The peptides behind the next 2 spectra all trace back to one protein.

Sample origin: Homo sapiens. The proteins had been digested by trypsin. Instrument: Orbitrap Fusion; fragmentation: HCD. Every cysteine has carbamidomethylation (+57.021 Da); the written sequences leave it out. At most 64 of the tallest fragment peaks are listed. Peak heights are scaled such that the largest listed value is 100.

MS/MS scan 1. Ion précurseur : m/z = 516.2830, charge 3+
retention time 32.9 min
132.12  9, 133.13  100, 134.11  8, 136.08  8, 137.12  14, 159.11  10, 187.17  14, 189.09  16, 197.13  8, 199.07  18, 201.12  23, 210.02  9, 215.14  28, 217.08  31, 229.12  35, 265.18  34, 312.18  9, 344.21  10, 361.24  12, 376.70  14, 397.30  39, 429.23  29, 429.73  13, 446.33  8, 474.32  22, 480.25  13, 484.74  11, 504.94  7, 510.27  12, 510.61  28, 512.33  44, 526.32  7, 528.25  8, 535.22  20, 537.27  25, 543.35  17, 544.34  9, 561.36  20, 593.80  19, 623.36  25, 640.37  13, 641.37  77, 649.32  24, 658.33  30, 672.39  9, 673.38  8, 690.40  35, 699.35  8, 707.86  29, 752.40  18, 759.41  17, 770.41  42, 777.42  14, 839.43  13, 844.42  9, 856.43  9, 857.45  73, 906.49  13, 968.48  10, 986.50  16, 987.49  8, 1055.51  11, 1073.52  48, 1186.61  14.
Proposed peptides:
#1 K(+4)VELSESEEDK(+4)GGK(+4) (99%)
Explained peaks: {"265.18": "y3", "397.30": "y4", "512.33": "y5", "641.37": "y6", "770.41": "y7", "857.45": "y8", "429.23": "y8^2", "986.50": "y9", "1073.52": "y10", "537.27": "y10^2", "1186.61": "y11", "593.80": "y11^2", "658.33": "y12^2", "707.86": "y13^2", "361.24": "b3", "474.32": "b4", "561.36": "b5", "690.40": "b6", "777.42": "b7", "906.49": "b8", "133.13": "y1-18", "134.11": "y1-17", "623.36": "y6-18", "312.18": "y6-18^2", "752.40": "y7-18", "376.70": "y7-18^2", "839.43": "y8-18", "968.48": "y9-18", "484.74": "y9-18^2", "1055.51": "y10-18", "649.32": "y12-18^2", "699.35": "y13-17^2", "344.21": "b3-17", "543.35": "b5-18", "544.34": "b5-17", "672.39": "b6-18", "673.38": "b6-17", "759.41": "b7-18", "446.33": "a4", "510.27": "p-18^3", "510.61": "p-17^3", "189.09": "int. SE-28", "199.07": "int. SE-18", "201.12": "int. LS", "217.08": "int. SE", "229.12": "int. VE"}

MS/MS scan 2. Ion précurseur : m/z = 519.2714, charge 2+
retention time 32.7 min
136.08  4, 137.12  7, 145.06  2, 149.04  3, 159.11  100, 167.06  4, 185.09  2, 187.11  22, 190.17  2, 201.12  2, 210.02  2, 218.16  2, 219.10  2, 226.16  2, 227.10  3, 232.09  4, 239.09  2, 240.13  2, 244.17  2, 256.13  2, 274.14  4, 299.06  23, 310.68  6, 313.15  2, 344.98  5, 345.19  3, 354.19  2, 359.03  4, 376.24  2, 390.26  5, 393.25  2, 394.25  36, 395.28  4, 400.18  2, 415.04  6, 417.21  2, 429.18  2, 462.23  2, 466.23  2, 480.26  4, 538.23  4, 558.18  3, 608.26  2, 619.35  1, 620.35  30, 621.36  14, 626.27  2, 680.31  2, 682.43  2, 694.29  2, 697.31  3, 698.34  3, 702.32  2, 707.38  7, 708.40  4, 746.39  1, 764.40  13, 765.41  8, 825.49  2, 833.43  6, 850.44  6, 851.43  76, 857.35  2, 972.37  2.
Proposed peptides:
#1 SVSGSPEPAAK(+8) (99%)
Explained peaks: {"226.16": "y2", "394.25": "y4", "620.35": "y6", "310.68": "y6^2", "707.38": "y7", "354.19": "y7^2", "764.40": "y8", "851.43": "y9", "187.11": "b2", "274.14": "b3", "137.12": "y1-18", "376.24": "y4-18", "345.19": "y7-18^2", "746.39": "y8-18", "833.43": "y9-18", "417.21": "y9-18^2", "256.13": "b3-18", "313.15": "b4-18", "400.18": "b5-18", "626.27": "b7-18", "159.11": "a2", "145.06": "int. SG", "185.09": "int. SP", "227.10": "int. PE", "232.09": "int. SGS", "240.13": "int. PAA", "466.23": "int. PEPAA"}

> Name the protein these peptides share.
Serine/arginine repetitive matrix protein 1 (SRRM1, Q8IYB3).

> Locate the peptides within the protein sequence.
KVELSESEEDKGGK (459-472), SVSGSPEPAAK (752-762).

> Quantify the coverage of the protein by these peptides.
3% of the sequence (25 out of 904 residues).